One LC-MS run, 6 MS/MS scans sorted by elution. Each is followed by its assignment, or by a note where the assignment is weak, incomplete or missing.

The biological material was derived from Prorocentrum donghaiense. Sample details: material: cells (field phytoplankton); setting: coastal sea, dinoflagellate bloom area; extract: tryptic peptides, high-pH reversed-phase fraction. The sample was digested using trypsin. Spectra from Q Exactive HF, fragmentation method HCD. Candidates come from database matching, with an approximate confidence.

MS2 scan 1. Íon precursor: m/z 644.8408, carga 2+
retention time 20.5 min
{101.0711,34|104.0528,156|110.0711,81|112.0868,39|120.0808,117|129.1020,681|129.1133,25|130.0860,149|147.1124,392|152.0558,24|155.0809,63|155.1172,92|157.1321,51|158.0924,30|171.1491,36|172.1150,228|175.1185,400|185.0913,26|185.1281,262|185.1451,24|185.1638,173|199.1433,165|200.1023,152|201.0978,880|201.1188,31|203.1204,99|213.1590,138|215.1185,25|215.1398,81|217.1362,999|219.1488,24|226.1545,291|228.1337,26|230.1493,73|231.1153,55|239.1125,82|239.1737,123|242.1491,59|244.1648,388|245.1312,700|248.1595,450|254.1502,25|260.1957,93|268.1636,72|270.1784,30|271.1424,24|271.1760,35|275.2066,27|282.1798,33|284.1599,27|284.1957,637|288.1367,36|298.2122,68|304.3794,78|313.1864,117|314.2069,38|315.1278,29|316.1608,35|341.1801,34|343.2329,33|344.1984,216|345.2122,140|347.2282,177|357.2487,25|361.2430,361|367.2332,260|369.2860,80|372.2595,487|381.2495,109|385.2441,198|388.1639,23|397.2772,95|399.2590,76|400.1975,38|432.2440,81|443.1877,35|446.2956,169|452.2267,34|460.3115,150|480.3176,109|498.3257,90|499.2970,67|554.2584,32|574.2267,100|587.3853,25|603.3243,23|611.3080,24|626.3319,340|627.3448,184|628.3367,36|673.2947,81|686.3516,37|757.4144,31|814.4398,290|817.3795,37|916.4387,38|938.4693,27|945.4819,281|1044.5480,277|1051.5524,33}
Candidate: no peptide assigned

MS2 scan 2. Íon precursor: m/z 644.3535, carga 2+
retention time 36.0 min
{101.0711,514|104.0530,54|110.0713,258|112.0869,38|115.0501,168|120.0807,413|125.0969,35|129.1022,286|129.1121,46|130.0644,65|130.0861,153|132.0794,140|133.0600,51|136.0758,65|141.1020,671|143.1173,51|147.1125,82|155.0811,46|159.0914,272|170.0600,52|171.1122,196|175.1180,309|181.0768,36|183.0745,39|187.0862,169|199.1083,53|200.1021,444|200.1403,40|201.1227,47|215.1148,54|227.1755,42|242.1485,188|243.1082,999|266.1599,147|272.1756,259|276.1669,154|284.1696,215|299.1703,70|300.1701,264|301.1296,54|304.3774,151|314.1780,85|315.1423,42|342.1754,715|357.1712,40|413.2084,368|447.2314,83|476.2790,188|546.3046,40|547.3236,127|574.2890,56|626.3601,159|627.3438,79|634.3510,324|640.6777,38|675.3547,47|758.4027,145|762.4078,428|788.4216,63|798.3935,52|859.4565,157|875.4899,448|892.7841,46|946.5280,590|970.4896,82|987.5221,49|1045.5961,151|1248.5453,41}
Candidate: LWQALEVYHK at M+1
Probability: 85%
Peak labels: 147.1125 = y(1), 284.1696 = y(2), 447.2314 = y(3), 546.3046 = y(4), 675.3547 = y(5), 788.4216 = y(6), 859.4565 = y(7), 987.5221 = y(8), 300.1701 = b(2), 129.1022 = y(1)-H2O, 130.0861 = y(1)-NH3, 266.1599 = y(2)-H2O, 970.4896 = y(8)-NH3, 272.1756 = a(2), 101.0711 = Imm-Q, 110.0713 = Imm-H, 136.0758 = Imm-Y, 159.0914 = Imm-W

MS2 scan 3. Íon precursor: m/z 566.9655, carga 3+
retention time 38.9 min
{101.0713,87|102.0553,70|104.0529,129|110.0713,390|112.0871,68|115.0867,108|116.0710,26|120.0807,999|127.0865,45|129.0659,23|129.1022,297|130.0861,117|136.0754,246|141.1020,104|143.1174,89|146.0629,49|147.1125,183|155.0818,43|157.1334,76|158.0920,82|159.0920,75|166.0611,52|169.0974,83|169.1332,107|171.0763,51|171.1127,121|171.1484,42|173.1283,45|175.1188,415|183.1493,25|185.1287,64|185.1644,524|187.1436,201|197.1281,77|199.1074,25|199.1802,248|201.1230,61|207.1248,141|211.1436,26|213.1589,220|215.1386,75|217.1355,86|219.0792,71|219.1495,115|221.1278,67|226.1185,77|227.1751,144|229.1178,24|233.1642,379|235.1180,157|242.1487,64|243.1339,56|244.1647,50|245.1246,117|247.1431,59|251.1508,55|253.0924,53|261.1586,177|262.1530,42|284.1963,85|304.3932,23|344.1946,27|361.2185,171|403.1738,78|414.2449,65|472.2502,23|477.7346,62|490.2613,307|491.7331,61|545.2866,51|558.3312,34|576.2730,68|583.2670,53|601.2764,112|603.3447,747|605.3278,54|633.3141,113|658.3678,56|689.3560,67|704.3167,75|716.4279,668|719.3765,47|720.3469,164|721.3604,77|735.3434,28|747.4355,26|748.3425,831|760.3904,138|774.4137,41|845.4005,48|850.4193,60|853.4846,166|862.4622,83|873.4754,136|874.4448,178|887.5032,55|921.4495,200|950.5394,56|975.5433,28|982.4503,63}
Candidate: DMRPTFPHLLEVSR at M+1
Probability: 99%
Peak labels: 175.1188 = y(1), 262.1530 = y(2), 361.2185 = y(3), 490.2613 = y(4), 603.3447 = y(5), 716.4279 = y(6), 853.4846 = y(7), 950.5394 = y(8), 403.1738 = b(3), 601.2764 = b(5), 748.3425 = b(6), 845.4005 = b(7), 982.4503 = b(8), 491.7331 = b(8)^2+, 158.0920 = y(1)-NH3, 245.1246 = y(2)-NH3, 344.1946 = y(3)-NH3, 472.2502 = y(4)-H2O, 583.2670 = b(5)-H2O, 219.0792 = a(2), 720.3469 = a(6), 171.1127 = internal-PT-CO, 199.1074 = internal-PT, 199.1802 = internal-LL-CO, 201.1230 = internal-EV-CO, 207.1248 = internal-PH-CO, 215.1386 = internal-LE-CO, 227.1751 = internal-LL, 229.1178 = internal-EV, 235.1180 = internal-PH, 243.1339 = internal-LE, 251.1508 = internal-HL, 102.0553 = Imm-E, 104.0529 = Imm-M, 110.0713 = Imm-H, 112.0871 = Imm-R-NH3, 120.0807 = Imm-F

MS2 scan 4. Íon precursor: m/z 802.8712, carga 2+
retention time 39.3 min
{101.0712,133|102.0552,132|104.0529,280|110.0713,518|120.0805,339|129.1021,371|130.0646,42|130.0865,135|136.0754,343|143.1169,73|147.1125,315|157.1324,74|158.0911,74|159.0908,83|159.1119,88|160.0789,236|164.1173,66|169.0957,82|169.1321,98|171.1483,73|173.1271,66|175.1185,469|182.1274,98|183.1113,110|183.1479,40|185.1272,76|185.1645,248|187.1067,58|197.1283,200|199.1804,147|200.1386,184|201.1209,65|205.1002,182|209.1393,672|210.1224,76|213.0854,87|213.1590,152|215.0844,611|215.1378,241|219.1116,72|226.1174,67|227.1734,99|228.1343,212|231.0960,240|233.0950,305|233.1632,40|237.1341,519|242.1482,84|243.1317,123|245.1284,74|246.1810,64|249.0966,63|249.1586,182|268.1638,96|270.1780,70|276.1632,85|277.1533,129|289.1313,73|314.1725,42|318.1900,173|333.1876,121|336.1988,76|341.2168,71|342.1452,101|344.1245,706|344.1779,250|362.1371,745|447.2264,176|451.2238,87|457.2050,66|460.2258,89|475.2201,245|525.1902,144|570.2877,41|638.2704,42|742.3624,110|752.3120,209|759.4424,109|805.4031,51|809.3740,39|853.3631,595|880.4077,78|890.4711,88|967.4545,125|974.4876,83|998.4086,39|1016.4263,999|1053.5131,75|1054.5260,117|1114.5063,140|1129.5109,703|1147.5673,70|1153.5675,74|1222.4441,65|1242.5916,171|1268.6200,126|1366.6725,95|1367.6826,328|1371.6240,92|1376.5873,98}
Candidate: QVMMFSATMTAETR at M+1
Probability: 75%
Peak labels: 175.1185 = y(1), 276.1632 = y(2), 809.3740 = y(7), 880.4077 = y(8), 967.4545 = y(9), 1114.5063 = y(10), 1376.5873 = y(12), 228.1343 = b(2), 158.0911 = y(1)-NH3, 475.2201 = y(9)-H2O^2+, 210.1224 = b(2)-H2O, 342.1452 = b(3)-NH3, 101.0712 = a(1), 200.1386 = a(2), 102.0552 = Imm-E, 104.0529 = Imm-M, 120.0805 = Imm-F

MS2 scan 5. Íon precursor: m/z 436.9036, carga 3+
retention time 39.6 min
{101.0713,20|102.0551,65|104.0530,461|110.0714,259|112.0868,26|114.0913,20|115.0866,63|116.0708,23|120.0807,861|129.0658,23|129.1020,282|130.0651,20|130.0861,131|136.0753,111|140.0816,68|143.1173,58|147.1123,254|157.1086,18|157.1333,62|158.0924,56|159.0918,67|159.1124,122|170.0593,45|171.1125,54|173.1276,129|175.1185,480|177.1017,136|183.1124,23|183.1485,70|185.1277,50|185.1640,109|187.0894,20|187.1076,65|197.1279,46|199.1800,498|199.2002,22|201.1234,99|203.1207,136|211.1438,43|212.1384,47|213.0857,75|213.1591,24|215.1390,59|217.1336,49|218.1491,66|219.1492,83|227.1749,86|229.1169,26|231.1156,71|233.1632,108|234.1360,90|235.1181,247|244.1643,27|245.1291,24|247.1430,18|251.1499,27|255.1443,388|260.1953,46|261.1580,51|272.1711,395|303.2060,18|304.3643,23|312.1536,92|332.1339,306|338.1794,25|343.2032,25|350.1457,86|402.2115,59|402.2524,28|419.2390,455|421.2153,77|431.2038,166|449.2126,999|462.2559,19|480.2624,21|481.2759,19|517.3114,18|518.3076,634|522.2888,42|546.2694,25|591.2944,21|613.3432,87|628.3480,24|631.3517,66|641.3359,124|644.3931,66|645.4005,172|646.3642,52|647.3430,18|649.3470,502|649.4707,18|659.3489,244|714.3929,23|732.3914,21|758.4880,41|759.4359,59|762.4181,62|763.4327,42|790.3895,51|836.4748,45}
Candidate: HPDVPLMVFPR at M+1
Probability: 99%
Peak labels: 175.1185 = y(1), 272.1711 = y(2), 419.2390 = y(3), 518.3076 = y(4), 649.3470 = y(5), 235.1181 = b(2), 350.1457 = b(3), 449.2126 = b(4), 546.2694 = b(5), 659.3489 = b(6), 790.3895 = b(7), 157.1086 = y(1)-H2O, 158.0924 = y(1)-NH3, 255.1443 = y(2)-NH3, 402.2115 = y(3)-NH3, 332.1339 = b(3)-H2O, 431.2038 = b(4)-H2O, 641.3359 = b(6)-H2O, 421.2153 = a(4), 631.3517 = a(6), 183.1485 = internal-PL-CO, 197.1279 = internal-VP, 203.1207 = internal-MV-CO, 211.1438 = internal-PL, 213.0857 = internal-PD, 219.1492 = internal-VF-CO, 231.1156 = internal-MV, 245.1291 = internal-LM, 247.1430 = internal-VF, 312.1536 = internal-PDV, 522.2888 = internal-PDVPL, 104.0530 = Imm-M, 110.0714 = Imm-H, 112.0868 = Imm-R-NH3, 120.0807 = Imm-F

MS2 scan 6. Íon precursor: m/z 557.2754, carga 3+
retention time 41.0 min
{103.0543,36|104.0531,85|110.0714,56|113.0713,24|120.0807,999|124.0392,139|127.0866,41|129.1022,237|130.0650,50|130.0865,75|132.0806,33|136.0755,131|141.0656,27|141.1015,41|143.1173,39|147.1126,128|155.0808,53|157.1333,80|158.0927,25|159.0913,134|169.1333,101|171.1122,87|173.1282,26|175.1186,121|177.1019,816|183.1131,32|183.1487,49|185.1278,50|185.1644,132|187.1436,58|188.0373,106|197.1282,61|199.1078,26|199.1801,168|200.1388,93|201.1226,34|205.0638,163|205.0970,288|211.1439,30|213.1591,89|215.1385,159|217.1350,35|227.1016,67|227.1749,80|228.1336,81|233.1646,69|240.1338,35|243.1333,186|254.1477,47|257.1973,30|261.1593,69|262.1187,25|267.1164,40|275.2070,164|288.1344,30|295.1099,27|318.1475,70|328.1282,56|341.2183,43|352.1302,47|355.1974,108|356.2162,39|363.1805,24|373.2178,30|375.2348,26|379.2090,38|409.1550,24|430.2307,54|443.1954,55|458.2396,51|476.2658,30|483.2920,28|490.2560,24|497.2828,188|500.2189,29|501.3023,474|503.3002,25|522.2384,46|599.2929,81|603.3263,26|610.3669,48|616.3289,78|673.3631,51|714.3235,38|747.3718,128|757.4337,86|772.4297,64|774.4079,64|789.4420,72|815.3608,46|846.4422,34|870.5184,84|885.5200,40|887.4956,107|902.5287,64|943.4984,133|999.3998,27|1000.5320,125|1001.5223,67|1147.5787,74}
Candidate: GFLGM(ox)FGPVMDPEKK at M+1
Probability: 99%
Peak labels: 147.1126 = y(1), 275.2070 = y(2), 501.3023 = y(4), 616.3289 = y(5), 747.3718 = y(6), 846.4422 = y(7), 943.4984 = y(8), 1147.5787 = y(10), 205.0970 = b(2), 522.2384 = b(5), 129.1022 = y(1)-H2O, 130.0865 = y(1)-NH3, 257.1973 = y(2)-H2O, 483.2920 = y(4)-H2O, 458.2396 = b(5)-CH4SO, 177.1019 = a(2), 127.0866 = internal-GP-CO, 143.1173 = internal-LG-CO, 155.0808 = internal-GP, 169.1333 = internal-PV-CO, 171.1122 = internal-LG, 197.1282 = internal-PV, 199.1078 = internal-PE-CO, 205.0638 = internal-GM(ox), 227.1016 = internal-PE, 233.1646 = internal-FL-CO, 254.1477 = internal-GPV, 261.1593 = internal-FL, 267.1164 = internal-M(ox)F-CO, 295.1099 = internal-M(ox)F, 318.1475 = internal-LGM(ox), 352.1302 = internal-GM(ox)F, 355.1974 = internal-PEK, 409.1550 = internal-GM(ox)FG, 443.1954 = internal-PVMD, 104.0531 = Imm-M, 120.0807 = Imm-F